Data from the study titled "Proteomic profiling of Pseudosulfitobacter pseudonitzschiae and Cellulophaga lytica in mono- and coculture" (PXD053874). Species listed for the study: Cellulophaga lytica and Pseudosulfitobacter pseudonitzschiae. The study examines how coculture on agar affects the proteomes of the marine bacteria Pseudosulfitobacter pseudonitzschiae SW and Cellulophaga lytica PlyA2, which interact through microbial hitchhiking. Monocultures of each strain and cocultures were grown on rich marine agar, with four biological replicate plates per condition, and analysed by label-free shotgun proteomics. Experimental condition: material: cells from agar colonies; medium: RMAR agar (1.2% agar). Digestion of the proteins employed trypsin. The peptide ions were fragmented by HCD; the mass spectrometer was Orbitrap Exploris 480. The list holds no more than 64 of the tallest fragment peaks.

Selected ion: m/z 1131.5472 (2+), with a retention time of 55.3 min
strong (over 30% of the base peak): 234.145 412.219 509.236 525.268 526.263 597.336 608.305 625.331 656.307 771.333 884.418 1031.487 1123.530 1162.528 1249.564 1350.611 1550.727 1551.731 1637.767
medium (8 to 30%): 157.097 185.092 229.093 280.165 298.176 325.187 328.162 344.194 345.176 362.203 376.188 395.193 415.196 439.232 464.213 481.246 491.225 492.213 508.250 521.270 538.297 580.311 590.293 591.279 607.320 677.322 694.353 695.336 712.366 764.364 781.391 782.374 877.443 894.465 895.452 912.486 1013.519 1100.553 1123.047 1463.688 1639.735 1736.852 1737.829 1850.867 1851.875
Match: SPLNNVSSLTSMFLDMYQSK (very strong)
PTMs: none | Formula: C98H156N24O33S2 | Calculated mass: 2261.0708 Da | Precursor error: +4.0 ppm | Matched intensity: 86% | Backbone bonds with an ion: 17 of 19 | Protein: histidine kinase (Celly_1787, F0RBX6) | Organism: Cellulophaga lytica | Measured neutral mass: 2261.080 Da | Residues the ladder does not order: S1-P2, S19-K20
Assignments:
- 1637.767: y14
- 625.331: b6
- 1350.611: y11
- 526.263: b5
- 608.305: b6-NH3
- 656.307: y5
- 1031.487: y8
- 1249.564: y10
- 771.333: y6
- 525.268: y4
- 509.236: b5-NH3
- 597.336: a6
- 884.418: y7
- 412.219: b4
- 1551.731: y13 M+1
- 1550.727: y13
- 1162.528: y9
- 234.145: y2
- 362.203: y3
- 1463.688: y12
- 185.092: b2
- 298.176: b3
- 157.097: a2
- 695.336: b7-NH3
- 280.165: b3-H2O
- 538.297: internal PLNNV
- 325.187: internal PLN
- 607.320: b6-H2O
- 345.176: y3-NH3
- 1737.829: b16
- 439.232: internal PLNN
- 229.093: internal NN
- 344.194: y3-H2O
- 712.366: b7
- 328.162: internal NNV
- 395.193: b4-NH3
- 1851.875: y16 M+1
- 895.452: b9-NH3
- 694.353: b7-H2O
- 912.486: b9
- 1013.519: b10
- 508.250: b5-H2O
- 894.465: b9-H2O
- 782.374: b8-NH3
- 415.196: internal NNVS
- 376.188: internal FLD
- 781.391: b8-H2O
- 1100.553: b11
- 1850.867: y16